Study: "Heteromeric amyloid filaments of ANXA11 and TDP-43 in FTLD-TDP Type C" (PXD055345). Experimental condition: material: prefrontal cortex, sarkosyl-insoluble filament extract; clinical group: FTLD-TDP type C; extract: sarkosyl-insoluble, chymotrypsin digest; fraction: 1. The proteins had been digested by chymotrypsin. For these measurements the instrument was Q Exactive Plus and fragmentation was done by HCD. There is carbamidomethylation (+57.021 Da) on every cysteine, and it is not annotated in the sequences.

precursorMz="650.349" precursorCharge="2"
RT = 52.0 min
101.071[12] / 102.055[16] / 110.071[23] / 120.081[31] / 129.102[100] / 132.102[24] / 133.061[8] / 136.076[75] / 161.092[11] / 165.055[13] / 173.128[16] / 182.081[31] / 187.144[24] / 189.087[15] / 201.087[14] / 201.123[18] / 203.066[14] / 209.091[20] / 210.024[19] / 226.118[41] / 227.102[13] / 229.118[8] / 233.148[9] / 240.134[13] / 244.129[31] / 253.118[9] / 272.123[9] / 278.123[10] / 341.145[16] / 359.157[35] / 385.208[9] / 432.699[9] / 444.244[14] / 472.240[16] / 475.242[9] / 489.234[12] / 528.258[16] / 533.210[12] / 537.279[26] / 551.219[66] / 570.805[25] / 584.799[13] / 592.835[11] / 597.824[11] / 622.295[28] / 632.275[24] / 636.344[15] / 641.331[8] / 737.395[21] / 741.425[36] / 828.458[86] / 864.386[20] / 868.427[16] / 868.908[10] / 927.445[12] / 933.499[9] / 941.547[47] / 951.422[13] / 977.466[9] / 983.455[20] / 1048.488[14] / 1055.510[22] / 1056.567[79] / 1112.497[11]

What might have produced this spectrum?
DKN[Deamidated]ISPRENIL (prob. 99%)

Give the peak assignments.
* 102.055 = imm. E
* 132.102 = y1
* 226.118 = b2-H2O
* 227.102 = b2-NH3
* 244.129 = b2
* 341.145 = b3-H2O
* 359.157 = b3
* 444.244 = a4
* 472.240 = b4
* 528.258 = b9++
* 584.799 = b10++
* 592.835 = y10++
* 741.425 = y6
* 828.458 = y7
* 941.547 = y8
* 1055.510 = b9
* 1056.567 = y9

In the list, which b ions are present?
b2, b3, b4, b9 and b10.

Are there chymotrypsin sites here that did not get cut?
No missed cleavages.

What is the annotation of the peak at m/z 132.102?
The m/z 132.102 peak is y1, meaning the last residue (L), charge 1+.